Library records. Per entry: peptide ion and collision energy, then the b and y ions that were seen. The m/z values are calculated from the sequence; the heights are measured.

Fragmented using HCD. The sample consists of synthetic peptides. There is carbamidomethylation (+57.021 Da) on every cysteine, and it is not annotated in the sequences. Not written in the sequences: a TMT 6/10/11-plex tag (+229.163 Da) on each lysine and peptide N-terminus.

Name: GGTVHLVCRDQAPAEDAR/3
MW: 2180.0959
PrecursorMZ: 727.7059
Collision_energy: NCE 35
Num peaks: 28
175.119 180 y1
246.156 999 y2
287.192 20 b1
341.198 230 b5(2+)
361.183 50 y3
397.740 80 b6(2+)
445.261 50 b3
447.274 30 b7(2+)
544.329 170 b4
605.340 40 b9(2+)
644.789 20 y11(2+)
658.315 80 y6
662.853 150 b10(2+)
681.388 80 b5
694.323 20 y12(2+)
726.883 90 b11(2+)
729.353 50 y7
762.401 100 b12(2+)
794.472 40 b6
810.928 20 b13(2+)
819.394 20 y14(2+)
846.446 40 b14(2+)
857.411 90 y8
893.541 40 b7
910.967 80 b15(2+)
968.481 719 b16(2+)
972.438 60 y9
1003.999 60 b17(2+)

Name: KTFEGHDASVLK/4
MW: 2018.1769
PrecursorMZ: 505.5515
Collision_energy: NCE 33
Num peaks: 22
245.184 30 y2(2+)
376.276 519 y1
386.894 170 b6(3+)
425.236 999 b7(3+)
448.915 440 b8(3+)
477.926 420 b9(3+)
478.259 290 y11(3+)
482.797 80 b4(2+)
489.360 819 y2
510.949 40 b10(3+)
511.308 270 b5(2+)
548.643 10 b11(3+)
579.837 110 b6(2+)
588.428 180 y3
637.351 150 b7(2+)
672.869 60 b8(2+)
675.460 260 y4
716.385 150 b9(2+)
716.885 80 y11(2+)
746.497 80 y5
765.919 30 b10(2+)
861.524 30 y6

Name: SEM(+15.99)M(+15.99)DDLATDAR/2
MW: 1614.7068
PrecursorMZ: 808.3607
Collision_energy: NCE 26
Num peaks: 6
246.156 999 y2
646.352 272 y6
761.379 182 y7
855.343 91 b5
970.370 182 b6
1370.565 363 b10

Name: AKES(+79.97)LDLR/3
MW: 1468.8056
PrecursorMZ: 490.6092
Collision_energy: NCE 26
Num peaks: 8
175.119 50 y1
288.203 999 y2
329.736 10 b2(2+)
394.258 30 b3(2+)
477.757 20 b4(2+)
516.314 30 y4
591.812 789 b6(2+)
648.354 20 b7(2+)

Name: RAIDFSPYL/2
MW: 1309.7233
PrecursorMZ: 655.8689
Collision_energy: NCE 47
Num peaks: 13
132.102 20 y1
295.165 130 y2
343.213 999 b4(2+)
386.271 110 b1
392.218 20 y3
416.748 50 b5(2+)
457.308 50 b2
460.264 40 b6(2+)
508.790 20 b7(2+)
570.393 50 b3
685.419 300 b4
832.488 40 b5
919.520 20 b6

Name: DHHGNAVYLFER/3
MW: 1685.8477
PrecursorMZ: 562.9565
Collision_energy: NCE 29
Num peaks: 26
175.119 310 y1
241.632 20 b2(2+)
304.162 20 y2
310.161 310 b3(2+)
338.672 360 b4(2+)
345.197 599 b1
395.693 779 b5(2+)
431.212 999 b6(2+)
451.230 150 y3
480.746 400 b7(2+)
482.256 869 b2
562.278 190 b8(2+)
564.314 490 y4
603.307 300 y10(2+)
618.820 70 b9(2+)
619.315 140 b3
671.836 130 y11(2+)
676.336 20 b4
692.354 20 b10(2+)
727.377 609 y5
756.875 30 b11(2+)
790.379 20 b5
826.446 240 y6
897.483 150 y7
1011.526 160 y8
1068.547 340 y9

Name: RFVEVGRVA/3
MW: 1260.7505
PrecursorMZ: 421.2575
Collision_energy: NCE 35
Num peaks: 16
189.123 148 y2
193.639 409 b1(2+)
267.173 136 b2(2+)
316.708 102 b3(2+)
345.224 34 y3
381.229 613 b4(2+)
386.271 57 b1
402.246 874 y4
430.763 216 b5(2+)
459.274 397 b6(2+)
501.314 999 y5
630.357 670 y6
729.425 125 y7
761.451 79 b4
876.494 148 y8
917.541 45 b6

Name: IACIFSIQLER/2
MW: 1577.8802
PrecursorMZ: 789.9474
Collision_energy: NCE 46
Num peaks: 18
175.119 999 y1
304.162 80 y2
343.254 639 b1
414.291 480 b2
417.246 90 y3
503.290 40 y8(2+)
545.304 90 y4
574.322 889 b3
658.388 80 y5
687.406 529 b4
745.420 100 y6
834.474 320 b5
892.489 80 y7
921.507 240 b6
1005.573 60 y8
1034.591 30 b7
1165.603 40 y9
1236.641 90 y10

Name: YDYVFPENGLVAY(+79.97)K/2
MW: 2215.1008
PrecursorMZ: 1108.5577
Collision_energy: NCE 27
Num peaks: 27
376.276 190 y1
393.234 140 b1
508.260 609 b2
619.305 150 y2
650.331 30 y9(2+)
671.324 240 b3
690.343 300 y3
723.865 40 y10(2+)
770.392 689 b4
789.411 140 y4
902.495 30 y5
917.461 999 b5
959.516 160 y6
1014.513 30 b6
1073.559 140 y7
1143.556 100 b7
1257.599 80 b8
1299.655 619 y9
1314.620 30 b9
1427.704 70 b10
1446.723 260 y10
1526.773 90 b11
1545.792 60 y11
1597.810 50 b12
1708.855 120 y12
1823.882 40 y13
1840.840 30 b13

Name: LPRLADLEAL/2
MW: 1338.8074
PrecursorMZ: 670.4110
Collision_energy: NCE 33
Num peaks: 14
132.102 80 y1
203.139 140 y2
332.182 10 y3
343.254 250 b1
390.768 40 b5(2+)
448.282 999 b6(2+)
504.824 90 b7(2+)
569.345 819 b8(2+)
604.864 599 b9(2+)
895.556 40 b6
997.568 160 y9
1008.640 20 b7
1137.683 70 b8
1208.720 20 b9

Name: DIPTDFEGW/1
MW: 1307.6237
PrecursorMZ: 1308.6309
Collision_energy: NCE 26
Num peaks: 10
345.197 220 b1
458.281 619 b2
555.334 40 b3
656.382 90 b4
771.409 999 b5
851.357 440 y7
918.477 250 b6
964.441 120 y8
1047.520 569 b7
1104.541 250 b8

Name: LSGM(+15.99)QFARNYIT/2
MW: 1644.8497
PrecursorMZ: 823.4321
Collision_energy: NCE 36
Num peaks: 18
120.066 20 y1
233.150 80 y2
343.254 999 b1
430.286 330 b2
487.308 200 b3
568.808 90 b8(2+)
625.829 100 b9(2+)
634.343 100 b4
666.357 100 y5
707.361 180 b10(2+)
737.394 110 y6
762.402 190 b5
763.903 80 b11(2+)
884.462 80 y7
909.470 80 b6
980.507 40 b7
1012.521 160 y8
1303.610 40 y11

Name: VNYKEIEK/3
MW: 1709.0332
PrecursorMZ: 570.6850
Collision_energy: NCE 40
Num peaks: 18
253.163 50 y2(2+)
329.239 509 b1
376.276 999 y1
443.282 360 b2
482.305 140 b4(2+)
505.318 629 y2
546.826 430 b5(2+)
552.855 160 y5(2+)
603.368 160 b6(2+)
606.345 210 b3
618.402 460 y3
634.387 270 y6(2+)
667.890 230 b7(2+)
691.408 629 y7(2+)
747.445 440 y4
1092.645 50 b5
1104.703 40 y5
1381.809 120 y7

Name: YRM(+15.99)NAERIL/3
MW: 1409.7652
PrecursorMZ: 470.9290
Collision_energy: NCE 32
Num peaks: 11
132.102 999 y1
245.186 250 y2
275.171 874 b2(2+)
393.234 375 b1
401.287 749 y3
405.710 125 b4(2+)
441.229 125 b5(2+)
505.750 250 b6(2+)
530.330 500 y4
601.367 500 y5
715.410 375 y6